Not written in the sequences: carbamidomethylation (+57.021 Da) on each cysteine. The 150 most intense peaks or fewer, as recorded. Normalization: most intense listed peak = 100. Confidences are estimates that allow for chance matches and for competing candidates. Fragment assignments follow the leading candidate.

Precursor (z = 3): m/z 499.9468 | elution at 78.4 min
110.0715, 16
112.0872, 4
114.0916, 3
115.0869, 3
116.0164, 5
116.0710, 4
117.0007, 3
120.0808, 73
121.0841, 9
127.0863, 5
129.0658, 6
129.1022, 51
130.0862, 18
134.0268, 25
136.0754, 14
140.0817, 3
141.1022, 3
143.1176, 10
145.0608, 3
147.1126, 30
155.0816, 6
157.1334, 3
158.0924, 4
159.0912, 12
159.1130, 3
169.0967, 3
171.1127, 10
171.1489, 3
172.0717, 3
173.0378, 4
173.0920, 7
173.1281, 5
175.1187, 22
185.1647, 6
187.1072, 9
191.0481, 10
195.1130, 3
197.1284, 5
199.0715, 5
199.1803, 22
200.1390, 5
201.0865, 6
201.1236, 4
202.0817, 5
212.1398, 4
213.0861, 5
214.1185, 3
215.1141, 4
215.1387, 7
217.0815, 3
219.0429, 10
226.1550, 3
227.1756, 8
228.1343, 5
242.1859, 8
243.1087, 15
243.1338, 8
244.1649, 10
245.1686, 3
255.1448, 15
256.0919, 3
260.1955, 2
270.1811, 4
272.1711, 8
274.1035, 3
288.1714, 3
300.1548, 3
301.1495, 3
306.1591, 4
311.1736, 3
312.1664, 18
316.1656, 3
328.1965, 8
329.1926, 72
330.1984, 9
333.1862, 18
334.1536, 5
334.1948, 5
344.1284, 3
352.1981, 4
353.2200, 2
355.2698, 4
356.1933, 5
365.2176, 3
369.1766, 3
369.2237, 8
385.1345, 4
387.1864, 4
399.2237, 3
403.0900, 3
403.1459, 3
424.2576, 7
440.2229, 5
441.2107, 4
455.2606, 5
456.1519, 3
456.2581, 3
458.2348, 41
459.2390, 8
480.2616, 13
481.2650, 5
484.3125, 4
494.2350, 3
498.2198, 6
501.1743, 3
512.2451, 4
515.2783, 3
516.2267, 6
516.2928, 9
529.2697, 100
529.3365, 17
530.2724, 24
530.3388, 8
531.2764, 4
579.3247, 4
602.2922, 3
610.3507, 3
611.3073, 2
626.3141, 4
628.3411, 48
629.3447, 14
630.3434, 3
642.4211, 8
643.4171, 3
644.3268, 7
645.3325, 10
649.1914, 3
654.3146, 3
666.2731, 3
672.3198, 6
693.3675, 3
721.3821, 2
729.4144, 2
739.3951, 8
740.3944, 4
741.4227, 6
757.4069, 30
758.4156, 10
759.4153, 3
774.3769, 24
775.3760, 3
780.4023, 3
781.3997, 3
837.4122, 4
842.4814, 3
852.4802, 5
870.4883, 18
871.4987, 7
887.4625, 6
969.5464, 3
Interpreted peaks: 112.0872 -> immonium R-NH3 | 158.0924 -> y1-NH3 | 175.1187 -> y1 | 242.1859 -> b2 | 255.1448 -> y2-NH3 | 256.0919 -> int EGS-H2O | 272.1711 -> y2 | 274.1035 -> int EGS | 300.1548 -> int IEG | 306.1591 -> y6-NH3++ | 312.1664 -> y3-NH3 | 329.1926 -> y3 | 330.1984 -> y3 M+1 | 355.2698 -> b3 | 387.1864 -> int IEGS | 403.1459 -> int EGSE | 440.2229 -> y4-H2O | 441.2107 -> y4-NH3 | 458.2348 -> y4 | 459.2390 -> y4 M+1 | 484.3125 -> b4 | 512.2451 -> y5-NH3 | 529.2697 -> y5 | 530.2724 -> y5 M+1 | 531.2764 -> y5 M+2 | 610.3507 -> b6-H2O | 611.3073 -> y6-NH3 | 628.3411 -> y6 | 629.3447 -> y6 M+1 | 630.3434 -> y6 M+2 | 729.4144 -> a7 | 739.3951 -> b7-H2O | 740.3944 -> b7-H2O M+1 | 741.4227 -> y7 | 757.4069 -> b7 | 758.4156 -> b7 M+1 | 759.4153 -> b7 M+2 | 852.4802 -> b8-H2O | 870.4883 -> b8 | 871.4987 -> b8 M+1
Leading candidate: LKIEGSEIVAEGPR - 98%
Share of listed intensity explained: 40%
Backbone bonds with an ion: 10 of 13
Precursor neutral mass: 1496.819 Da

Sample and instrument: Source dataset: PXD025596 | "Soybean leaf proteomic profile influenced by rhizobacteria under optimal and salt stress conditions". Sample: Glycine max. Recorded for this sample: material: leaf; setting: growth chamber, vermiculite; time: 28 days after planting. The protein sample was treated with trypsin for digestion. Acquisition was done on Q Exactive HF.